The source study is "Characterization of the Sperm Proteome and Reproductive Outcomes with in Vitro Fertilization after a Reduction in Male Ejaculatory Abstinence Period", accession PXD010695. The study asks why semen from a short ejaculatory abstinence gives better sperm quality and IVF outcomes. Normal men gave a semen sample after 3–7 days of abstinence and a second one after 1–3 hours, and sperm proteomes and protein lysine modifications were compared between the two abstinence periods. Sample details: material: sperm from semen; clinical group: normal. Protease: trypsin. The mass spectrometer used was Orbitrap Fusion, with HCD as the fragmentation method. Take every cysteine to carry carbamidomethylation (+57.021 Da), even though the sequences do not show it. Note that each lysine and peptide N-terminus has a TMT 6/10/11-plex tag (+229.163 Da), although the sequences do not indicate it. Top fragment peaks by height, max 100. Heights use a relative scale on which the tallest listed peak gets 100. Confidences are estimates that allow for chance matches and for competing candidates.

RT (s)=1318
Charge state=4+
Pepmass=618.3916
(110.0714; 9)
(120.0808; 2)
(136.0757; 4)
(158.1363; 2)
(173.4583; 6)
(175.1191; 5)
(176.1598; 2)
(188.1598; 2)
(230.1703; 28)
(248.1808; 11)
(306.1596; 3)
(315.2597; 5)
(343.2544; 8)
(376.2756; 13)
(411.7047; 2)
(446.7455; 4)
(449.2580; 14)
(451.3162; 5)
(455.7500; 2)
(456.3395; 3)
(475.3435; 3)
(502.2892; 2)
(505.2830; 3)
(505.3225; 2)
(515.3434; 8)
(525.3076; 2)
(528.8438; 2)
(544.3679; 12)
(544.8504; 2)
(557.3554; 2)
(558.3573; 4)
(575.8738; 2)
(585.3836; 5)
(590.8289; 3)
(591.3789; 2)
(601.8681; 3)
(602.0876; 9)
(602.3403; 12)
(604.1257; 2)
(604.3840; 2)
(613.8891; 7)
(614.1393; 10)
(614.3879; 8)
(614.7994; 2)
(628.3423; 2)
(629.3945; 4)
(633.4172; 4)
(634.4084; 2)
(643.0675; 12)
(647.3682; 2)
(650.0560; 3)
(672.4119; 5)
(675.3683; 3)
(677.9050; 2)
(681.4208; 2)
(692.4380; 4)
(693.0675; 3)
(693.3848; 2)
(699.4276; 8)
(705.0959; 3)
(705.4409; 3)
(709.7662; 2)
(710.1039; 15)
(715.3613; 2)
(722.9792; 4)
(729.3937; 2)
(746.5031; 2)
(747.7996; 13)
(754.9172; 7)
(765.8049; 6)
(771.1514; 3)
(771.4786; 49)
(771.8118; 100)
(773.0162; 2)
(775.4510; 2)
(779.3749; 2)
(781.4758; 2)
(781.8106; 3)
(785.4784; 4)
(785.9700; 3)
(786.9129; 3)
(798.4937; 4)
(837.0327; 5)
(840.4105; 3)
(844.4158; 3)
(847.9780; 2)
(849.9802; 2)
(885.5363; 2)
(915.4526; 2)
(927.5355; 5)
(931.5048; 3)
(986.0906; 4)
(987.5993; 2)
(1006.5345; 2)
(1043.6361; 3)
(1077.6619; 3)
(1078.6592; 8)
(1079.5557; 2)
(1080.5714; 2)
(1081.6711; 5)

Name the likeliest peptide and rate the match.
ILENVEVKGEKPAK 99%

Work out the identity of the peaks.
230.17 [whole tag]; 315.26 [a1]; 343.25 [b1]; 376.28 [y1]; 451.32 [y4(2+)]; 456.34 [b2]; 515.34 [y8(3+)]; 544.37 [y3]; 558.36 [y9(3+)]; 585.38 [b3]; 591.38 [y10(3+)]; 613.89 [parent-H2O(4+)]; 614.14 [parent-NH3(4+)]; 614.39 [parent-NH3(4+) iso1]; 629.39 [y11(3+)]; 643.07 [b11(3+)]; 672.41 [y12(3+)]; 681.42 [b4-H2O]; 692.44 [b8(2+)]; 699.43 [b4]; 710.10 [y13(3+)]; 722.98 [y7(2+)]; 798.49 [b5]; 837.03 [y9(2+)]; 927.54 [b6]